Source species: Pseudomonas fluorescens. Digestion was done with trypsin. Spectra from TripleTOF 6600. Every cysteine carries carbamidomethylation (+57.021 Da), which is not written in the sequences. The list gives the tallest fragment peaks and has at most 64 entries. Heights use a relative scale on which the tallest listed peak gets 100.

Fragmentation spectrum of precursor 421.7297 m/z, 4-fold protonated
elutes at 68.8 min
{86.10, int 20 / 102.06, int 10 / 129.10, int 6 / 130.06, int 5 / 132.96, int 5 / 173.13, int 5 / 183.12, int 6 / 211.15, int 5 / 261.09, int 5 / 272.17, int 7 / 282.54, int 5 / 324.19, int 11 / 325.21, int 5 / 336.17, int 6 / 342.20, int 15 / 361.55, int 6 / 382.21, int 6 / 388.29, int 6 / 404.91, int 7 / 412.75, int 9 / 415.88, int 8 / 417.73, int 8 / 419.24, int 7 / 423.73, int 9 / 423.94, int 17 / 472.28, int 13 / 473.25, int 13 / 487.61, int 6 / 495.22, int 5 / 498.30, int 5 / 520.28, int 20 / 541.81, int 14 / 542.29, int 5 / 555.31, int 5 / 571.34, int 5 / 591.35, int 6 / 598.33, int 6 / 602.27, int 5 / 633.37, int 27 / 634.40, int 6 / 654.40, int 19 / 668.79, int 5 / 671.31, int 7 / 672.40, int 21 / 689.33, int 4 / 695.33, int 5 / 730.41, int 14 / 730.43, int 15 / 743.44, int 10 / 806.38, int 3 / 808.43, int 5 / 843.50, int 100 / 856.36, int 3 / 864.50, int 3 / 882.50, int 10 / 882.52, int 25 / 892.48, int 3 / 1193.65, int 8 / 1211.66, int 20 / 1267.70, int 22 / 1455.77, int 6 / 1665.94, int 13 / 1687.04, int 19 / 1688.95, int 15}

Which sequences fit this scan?
EVLMESIDIHELKK (confidence 0.99)

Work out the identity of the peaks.
86.10 L/I immonium, 102.06 a1, 129.10 y1-H2O, 324.19 b3-H2O, 342.20 b3, 361.55 y9^3+, 388.29 y3, 473.25 b4, 495.22 internal-DIHE, 498.30 y8^2+, 541.81 y9^2+, 654.40 y5, 671.31 b6-H2O, 864.50 y7-H2O, 882.50 y7, 1193.65 y10-H2O, 1211.66 y10, 1455.77 y12

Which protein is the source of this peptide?
Fumarate hydratase (U0037_24785, A0ACD4XPU0), residues 207 to 220; number of other genes with the same peptide: 10.

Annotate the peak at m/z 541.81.
The annotation at m/z 541.81 is y9^2+, which stands for the last 9 residues (SIDIHELKK), charge 2+.